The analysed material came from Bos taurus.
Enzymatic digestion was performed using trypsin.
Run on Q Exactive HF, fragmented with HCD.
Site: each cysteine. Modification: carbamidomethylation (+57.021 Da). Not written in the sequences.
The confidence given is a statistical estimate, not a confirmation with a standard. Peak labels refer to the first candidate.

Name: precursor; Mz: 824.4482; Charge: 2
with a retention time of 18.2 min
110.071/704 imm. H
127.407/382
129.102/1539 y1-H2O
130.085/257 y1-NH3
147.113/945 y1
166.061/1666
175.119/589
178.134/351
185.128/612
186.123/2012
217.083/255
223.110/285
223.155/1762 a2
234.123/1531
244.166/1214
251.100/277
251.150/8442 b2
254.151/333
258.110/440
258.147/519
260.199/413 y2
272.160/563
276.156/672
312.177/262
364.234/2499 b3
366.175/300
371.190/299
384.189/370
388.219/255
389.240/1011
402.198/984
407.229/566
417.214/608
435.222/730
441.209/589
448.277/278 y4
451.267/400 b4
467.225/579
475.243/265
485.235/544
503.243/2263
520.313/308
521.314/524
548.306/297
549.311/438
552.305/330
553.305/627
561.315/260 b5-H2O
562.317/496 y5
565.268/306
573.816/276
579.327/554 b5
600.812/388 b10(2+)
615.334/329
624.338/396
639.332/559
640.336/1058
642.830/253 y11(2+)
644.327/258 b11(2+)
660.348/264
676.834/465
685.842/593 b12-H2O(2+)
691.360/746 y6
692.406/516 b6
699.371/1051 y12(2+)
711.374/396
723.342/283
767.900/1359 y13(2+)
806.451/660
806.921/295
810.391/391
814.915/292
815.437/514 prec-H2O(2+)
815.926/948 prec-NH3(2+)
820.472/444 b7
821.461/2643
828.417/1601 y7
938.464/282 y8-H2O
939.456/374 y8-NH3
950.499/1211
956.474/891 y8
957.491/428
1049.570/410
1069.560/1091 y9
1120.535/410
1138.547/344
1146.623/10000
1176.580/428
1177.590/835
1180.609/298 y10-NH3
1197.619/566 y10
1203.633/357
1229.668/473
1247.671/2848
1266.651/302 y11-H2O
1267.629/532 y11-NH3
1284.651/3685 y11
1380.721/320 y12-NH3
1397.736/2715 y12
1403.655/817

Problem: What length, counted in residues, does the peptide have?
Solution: Length: 14 residues.

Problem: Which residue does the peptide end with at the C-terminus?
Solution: Lysine, written K.

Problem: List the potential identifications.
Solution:
  LHISQLQHENSTLK: very strong, 99%

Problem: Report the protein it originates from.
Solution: Dynactin subunit 1 (DCTN1, A0A3Q1LJA4), residues 1135 to 1148.

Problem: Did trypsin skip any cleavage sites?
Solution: It has none.